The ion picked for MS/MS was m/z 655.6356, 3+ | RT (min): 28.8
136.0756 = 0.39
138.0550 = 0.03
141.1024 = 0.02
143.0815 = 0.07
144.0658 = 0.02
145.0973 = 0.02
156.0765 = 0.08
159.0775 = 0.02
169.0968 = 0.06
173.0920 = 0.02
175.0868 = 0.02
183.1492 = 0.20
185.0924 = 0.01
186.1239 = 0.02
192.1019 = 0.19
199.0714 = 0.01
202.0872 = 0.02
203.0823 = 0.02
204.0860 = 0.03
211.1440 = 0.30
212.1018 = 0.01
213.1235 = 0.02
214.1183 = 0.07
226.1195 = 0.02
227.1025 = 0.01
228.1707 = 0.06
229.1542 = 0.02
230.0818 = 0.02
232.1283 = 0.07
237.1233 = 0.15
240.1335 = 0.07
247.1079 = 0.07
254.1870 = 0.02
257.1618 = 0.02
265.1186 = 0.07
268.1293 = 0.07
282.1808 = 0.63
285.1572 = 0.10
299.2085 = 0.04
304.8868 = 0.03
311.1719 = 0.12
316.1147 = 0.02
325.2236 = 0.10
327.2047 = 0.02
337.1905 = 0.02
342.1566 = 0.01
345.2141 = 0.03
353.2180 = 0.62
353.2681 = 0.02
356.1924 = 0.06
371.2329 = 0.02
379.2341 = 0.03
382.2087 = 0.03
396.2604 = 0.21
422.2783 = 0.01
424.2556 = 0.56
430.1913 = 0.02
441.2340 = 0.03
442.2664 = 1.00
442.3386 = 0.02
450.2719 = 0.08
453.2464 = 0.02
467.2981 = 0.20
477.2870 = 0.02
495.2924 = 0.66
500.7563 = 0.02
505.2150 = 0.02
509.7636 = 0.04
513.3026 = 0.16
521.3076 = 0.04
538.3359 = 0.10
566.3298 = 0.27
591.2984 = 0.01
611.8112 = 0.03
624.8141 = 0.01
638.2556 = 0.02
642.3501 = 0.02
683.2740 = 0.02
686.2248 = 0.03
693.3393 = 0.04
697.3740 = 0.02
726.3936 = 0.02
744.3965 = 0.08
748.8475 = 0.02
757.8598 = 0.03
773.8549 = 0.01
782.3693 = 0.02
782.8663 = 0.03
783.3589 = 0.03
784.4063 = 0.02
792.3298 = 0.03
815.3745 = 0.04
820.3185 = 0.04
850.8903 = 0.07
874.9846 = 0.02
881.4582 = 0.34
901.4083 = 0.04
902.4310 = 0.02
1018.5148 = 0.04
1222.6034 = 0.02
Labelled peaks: 136.08 imm. Y | 881.46 y8 | 237.12 a2 | 156.08 y1 | 247.11 b2-H2O | 850.89 y15++ | 265.12 b2 | 901.41 y16++ | 693.34 y12++ | 815.37 y14++ | 1018.51 y9 | 509.76 y9++ | 757.86 y13++ | 441.23 y8++ | 611.81 y11++ | 784.41 y7 | 748.85 y13-H2O++ | 1222.60 y11 | 500.76 y9-H2O++ | 697.37 y6
Top candidate: YTADEYGFHPSGTNIRH (confident)
PTMs: none; Precursor mass error: +1.9 ppm; Backbone bonds with an ion: 11 of 16; Protein: Pupal cuticle protein Edg-78E (HERILL_LOCUS13171, A0A7R8V1E0); Taxon: Hermetia illucens; Order taken from the database: G7-F8, G12-R16

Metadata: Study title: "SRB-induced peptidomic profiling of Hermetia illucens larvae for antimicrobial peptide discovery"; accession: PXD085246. Species sampled: Hermetia illucens. The samples were not digested with a protease. Fragmentation was carried out by HCD, with Q Exactive HF-X as the instrument.